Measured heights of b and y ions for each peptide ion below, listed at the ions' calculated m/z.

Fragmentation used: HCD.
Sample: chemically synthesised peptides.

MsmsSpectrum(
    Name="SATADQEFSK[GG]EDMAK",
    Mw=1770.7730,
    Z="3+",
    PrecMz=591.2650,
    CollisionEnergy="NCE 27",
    msms=[(1198.5409, 23, "y9"), (1069.4983, 40, "y8"), (922.4299, 50, "y7"), (842.8778, 6, "y14++"), (835.3978, 25, "y6"), (807.3593, 100, "y13++"), (756.8354, 47, "y12++"), (721.3168, 49, "y11++"), (663.8033, 12, "y10++"), (654.7888, 9, "b11++"), (593.2599, 24, "y5"), (574.2467, 5, "b6"), (535.2527, 13, "y8++"), (464.2173, 13, "y4"), (461.7186, 8, "y7++"), (418.2025, 9, "y6++"), (349.1904, 16, "y3"), (260.1241, 11, "b3"), (218.1499, 17, "y2"), (159.0764, 66, "b2"), (147.1128, 18, "y1")]
)

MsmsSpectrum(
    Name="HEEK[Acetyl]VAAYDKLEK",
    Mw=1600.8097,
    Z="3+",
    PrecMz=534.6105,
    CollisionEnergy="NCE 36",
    msms=[(1085.4899, 4, "b9"), (1036.5674, 4, "y9"), (970.4629, 2, "b8"), (937.4989, 32, "y8"), (866.4618, 40, "y7"), (807.3995, 12, "b7"), (795.4247, 39, "y6"), (736.3624, 27, "b6"), (728.3594, 2, "b12++"), (665.3253, 59, "b5"), (663.8381, 3, "b11++"), (632.3614, 25, "y5"), (566.2569, 100, "b4"), (517.3344, 22, "y4"), (469.2531, 6, "y8++"), (433.7346, 9, "y7++"), (398.2160, 12, "y6++"), (396.1514, 10, "b3"), (389.2395, 14, "y3"), (368.6848, 7, "b6++"), (333.1663, 10, "b5++"), (283.6321, 36, "b4++"), (276.1554, 7, "y2"), (267.1088, 27, "b2"), (259.1708, 1, "y4++"), (147.1128, 13, "y1")]
)

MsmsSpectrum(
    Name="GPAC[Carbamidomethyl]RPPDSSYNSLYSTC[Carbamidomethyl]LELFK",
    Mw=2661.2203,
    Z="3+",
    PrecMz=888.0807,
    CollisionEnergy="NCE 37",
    msms=[(1502.6693, 6, "b14"), (1389.5852, 9, "b13"), (1360.6818, 11, "y11"), (1302.5531, 13, "b12"), (1273.6497, 14, "y10"), (1188.5103, 25, "b11"), (1160.5657, 100, "y9"), (1025.4469, 41, "b10"), (1007.4251, 31, "b18++"), (997.5023, 88, "y8"), (938.4149, 14, "b9"), (910.4703, 38, "y7"), (851.3829, 66, "b8"), (833.3699, 10, "b15++"), (809.4226, 21, "y6"), (751.8383, 8, "b14++"), (695.2962, 20, "b13++"), (651.7802, 15, "b12++"), (649.3920, 23, "y5"), (639.3032, 9, "b6"), (594.7587, 11, "b11++"), (542.2504, 49, "b5"), (536.3079, 34, "y4"), (513.2271, 9, "b10++"), (426.1951, 4, "b8++"), (407.2653, 38, "y3"), (386.1493, 7, "b4"), (294.1812, 57, "y2"), (226.1186, 17, "b3"), (155.0815, 34, "b2"), (147.1128, 34, "y1")]
)

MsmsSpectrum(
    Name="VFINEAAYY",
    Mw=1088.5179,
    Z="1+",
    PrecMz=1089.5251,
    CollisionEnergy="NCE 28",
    msms=[(908.4512, 31, "b8"), (843.3883, 2, "y7"), (745.3879, 100, "b7"), (730.3043, 8, "y6"), (674.3508, 83, "b6"), (616.2613, 4, "y5"), (603.3137, 83, "b5"), (487.2187, 14, "y4"), (474.2711, 34, "b4"), (416.1816, 8, "y3"), (360.2282, 32, "b3"), (345.1445, 34, "y2"), (247.1441, 98, "b2")]
)

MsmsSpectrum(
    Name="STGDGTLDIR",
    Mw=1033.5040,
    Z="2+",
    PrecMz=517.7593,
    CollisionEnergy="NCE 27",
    msms=[(947.4792, 2, "y9"), (846.4316, 100, "y8"), (789.4101, 18, "y7"), (747.3156, 1, "b8"), (674.3832, 33, "y6"), (617.3617, 9, "y5"), (516.3140, 14, "y4"), (474.2433, 6, "y9++"), (418.1569, 1, "b5"), (403.2299, 10, "y3"), (361.1354, 6, "b4"), (288.2030, 39, "y2"), (246.1084, 1, "b3"), (189.0870, 42, "b2"), (175.1190, 5, "y1")]
)

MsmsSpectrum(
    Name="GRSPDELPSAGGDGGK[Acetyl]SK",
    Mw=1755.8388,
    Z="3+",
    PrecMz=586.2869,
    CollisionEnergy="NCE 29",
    msms=[(1002.4850, 27, "y11"), (939.4531, 6, "b9"), (905.4323, 33, "y10"), (818.4003, 29, "y9"), (755.3682, 100, "b7"), (747.3632, 63, "y8"), (690.3417, 19, "y7"), (642.2842, 68, "b6"), (633.3203, 7, "y6"), (534.2595, 4, "b11++"), (518.2933, 18, "y5"), (513.2416, 10, "b5"), (505.7487, 5, "b10++"), (501.7462, 92, "y11++"), (470.2302, 4, "b9++"), (426.7141, 11, "b8++"), (409.7038, 3, "y9++"), (404.2504, 1, "y3"), (378.1878, 10, "b7++"), (374.1852, 1, "y8++"), (321.6457, 3, "b6++"), (234.1448, 5, "y2"), (147.1128, 3, "y1")]
)